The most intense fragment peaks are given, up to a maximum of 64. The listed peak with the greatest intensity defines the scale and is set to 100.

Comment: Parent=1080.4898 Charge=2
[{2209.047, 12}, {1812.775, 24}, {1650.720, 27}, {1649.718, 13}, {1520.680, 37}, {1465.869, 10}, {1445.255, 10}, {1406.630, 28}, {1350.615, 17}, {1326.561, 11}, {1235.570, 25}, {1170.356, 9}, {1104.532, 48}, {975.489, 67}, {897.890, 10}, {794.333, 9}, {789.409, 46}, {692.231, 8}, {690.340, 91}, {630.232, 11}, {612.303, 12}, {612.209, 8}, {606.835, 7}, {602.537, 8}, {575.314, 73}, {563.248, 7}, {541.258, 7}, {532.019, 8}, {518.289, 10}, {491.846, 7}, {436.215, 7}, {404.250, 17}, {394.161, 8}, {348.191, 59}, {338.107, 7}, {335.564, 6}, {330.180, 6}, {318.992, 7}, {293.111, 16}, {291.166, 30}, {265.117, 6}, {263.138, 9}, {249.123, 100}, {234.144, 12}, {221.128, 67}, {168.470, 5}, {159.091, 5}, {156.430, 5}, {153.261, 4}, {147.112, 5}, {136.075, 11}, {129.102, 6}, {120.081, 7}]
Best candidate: TFVYENGNMEWVDGNLGSK [99%]
Mods: none; Chemical formula: C95H138N24O32S; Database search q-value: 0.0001; Protein: Iron-sulfur cluster assembly SufBD family protein SAV0846 (SAV0846, Q99VF9); Organism: Staphylococcus aureus; Observed mass: 2158.965 Da
Labelled peaks: 249.123 b(2); 690.340 y(7); 575.314 y(6); 975.489 y(9); 221.128 a(2); 348.191 b(3); 1104.532 y(10); 789.409 y(8); 1520.680 y(14); 291.166 y(3); 1406.630 y(13); 1235.570 y(11); 1812.775 y(16); 404.250 y(4); 293.111 internal-YE; 1649.718 y(15); 234.144 y(2); 136.075 imm Y; 897.890 y(16)-H2O++; 518.289 y(5); 263.138 internal-VY; 794.333 b(7)-NH3; 120.081 imm F; 330.180 b(3)-H2O; 265.117 internal-YE-CO; 129.102 y(1)-H2O; 159.091 imm W; 147.112 y(1)

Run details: Sample source (organism): Staphylococcus aureus. The study asks how host-mediated stress (acidic pH, neutrophils, murine abscesses) and antibiotic treatment promote antibiotic-tolerant persisters in Staphylococcus aureus. Proteomics of insoluble protein fractions was used to link protein aggregation with dormancy and regrowth. Digestion of the proteins employed trypsin. Measured on Q Exactive.